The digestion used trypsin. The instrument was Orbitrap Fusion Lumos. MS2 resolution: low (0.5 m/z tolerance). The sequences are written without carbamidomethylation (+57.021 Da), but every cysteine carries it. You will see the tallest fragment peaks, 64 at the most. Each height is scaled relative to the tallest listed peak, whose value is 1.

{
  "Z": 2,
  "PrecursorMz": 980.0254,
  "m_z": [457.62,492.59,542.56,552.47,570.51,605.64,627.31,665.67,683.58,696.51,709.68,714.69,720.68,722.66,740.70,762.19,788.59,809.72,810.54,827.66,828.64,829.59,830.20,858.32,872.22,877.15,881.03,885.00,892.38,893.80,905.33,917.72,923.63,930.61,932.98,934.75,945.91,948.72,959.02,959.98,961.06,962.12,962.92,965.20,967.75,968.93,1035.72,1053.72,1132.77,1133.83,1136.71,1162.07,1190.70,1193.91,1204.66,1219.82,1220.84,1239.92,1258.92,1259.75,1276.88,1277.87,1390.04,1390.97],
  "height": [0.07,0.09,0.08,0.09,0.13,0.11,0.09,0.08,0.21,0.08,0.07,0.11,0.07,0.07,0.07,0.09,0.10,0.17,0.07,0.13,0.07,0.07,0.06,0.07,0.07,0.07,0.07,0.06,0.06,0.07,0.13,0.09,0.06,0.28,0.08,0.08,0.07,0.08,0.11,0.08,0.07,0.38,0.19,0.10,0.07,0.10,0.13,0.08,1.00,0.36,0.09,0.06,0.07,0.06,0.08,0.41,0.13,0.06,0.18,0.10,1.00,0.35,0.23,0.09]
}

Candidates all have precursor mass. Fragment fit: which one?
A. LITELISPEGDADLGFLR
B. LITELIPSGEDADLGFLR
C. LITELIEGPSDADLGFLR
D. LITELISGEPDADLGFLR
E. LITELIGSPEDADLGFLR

Answer: E
How many b and y ions match? 11 for A, 12 for B, 11 for C, 13 for D and 16 for E.

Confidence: 99%
Identified fragments: 492.59 y4, 542.56 a5, 552.47 b5-H2O, 570.51 b5, 605.64 y5, 665.67 b6-H2O, 683.58 b6, 720.68 y6, 722.66 b7-H2O, 740.70 b7, 809.72 b8-H2O, 810.54 b8-H2O isotope, 827.66 b8, 828.64 b8 isotope, 923.63 y17 2+, 1035.72 y9, 1053.72 b10, 1132.77 y10, 1133.83 y10 isotope, 1219.82 y11, 1220.84 y11 isotope, 1239.92 b12, 1276.88 y12, 1277.87 y12 isotope